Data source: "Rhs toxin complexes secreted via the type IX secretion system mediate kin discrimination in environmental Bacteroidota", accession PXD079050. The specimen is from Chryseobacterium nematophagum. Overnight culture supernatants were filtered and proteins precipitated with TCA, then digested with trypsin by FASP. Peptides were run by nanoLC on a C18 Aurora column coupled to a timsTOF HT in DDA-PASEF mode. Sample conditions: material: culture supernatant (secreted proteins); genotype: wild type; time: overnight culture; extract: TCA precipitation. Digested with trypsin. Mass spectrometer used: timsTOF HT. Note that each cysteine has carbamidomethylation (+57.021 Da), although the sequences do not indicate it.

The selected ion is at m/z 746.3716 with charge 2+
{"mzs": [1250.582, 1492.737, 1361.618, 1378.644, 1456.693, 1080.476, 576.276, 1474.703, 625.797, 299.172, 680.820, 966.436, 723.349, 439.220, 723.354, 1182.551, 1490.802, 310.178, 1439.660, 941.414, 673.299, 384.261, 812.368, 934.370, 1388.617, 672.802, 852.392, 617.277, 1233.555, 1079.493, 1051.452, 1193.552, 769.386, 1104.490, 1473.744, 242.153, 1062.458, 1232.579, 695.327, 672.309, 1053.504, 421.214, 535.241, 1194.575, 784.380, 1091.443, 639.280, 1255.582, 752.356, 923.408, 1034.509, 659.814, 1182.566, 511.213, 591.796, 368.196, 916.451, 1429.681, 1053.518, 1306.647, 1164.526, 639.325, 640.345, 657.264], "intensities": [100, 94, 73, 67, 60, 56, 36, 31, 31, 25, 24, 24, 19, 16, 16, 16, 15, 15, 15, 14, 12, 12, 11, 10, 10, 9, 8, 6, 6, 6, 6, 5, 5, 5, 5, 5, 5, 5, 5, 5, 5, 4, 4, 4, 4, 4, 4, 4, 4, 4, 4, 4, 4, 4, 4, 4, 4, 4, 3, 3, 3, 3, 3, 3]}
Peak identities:
- y2 +YK, 310.178
- y3 +Q[Deamidated], 439.220
- y4 +H, 576.276
- y5 +F, 723.349
- y6 +E, 852.392
- y7 +N, 966.436
- y8 +N, 1080.476
- y9 +L, 1193.552
- y10 +G, 1250.582
- y10²⁺, 625.797
- y11 +Q, 1378.644
- b2 +IQ, 242.153
- b3 +G, 299.172
- b6 +LNN, 640.345
- b7 +E, 769.386
- b8 +F, 916.451
- b9 +H, 1053.518
- b10 +Q[Deamidated], 1182.551
- y8-H2O, 1062.458
- y10-H2O, 1232.579
- y10-NH3, 1233.555
- y10-NH3²⁺, 617.277
- y11-NH3, 1361.618
- y11-H2O²⁺, 680.820
- b7-NH3, 752.356
- b10-H2O, 1164.526
Ranking:
1. IQGLNNEFHQ[Deamidated]YK (confidence 0.99)
Mods: deamidation on Q10; Elemental formula: C67H98N18O21; Theoretical neutral mass: 1490.7154 Da; Mass error: +8.9 ppm; Explained intensity: 58%; Cleavages seen: 10 of 11; Protein: DUF3472 domain-containing protein (D1632_14290, A0A3M7LB49); Location: 491-502; Organism: Chryseobacterium nematophagum; Neutral mass: 1490.729 Da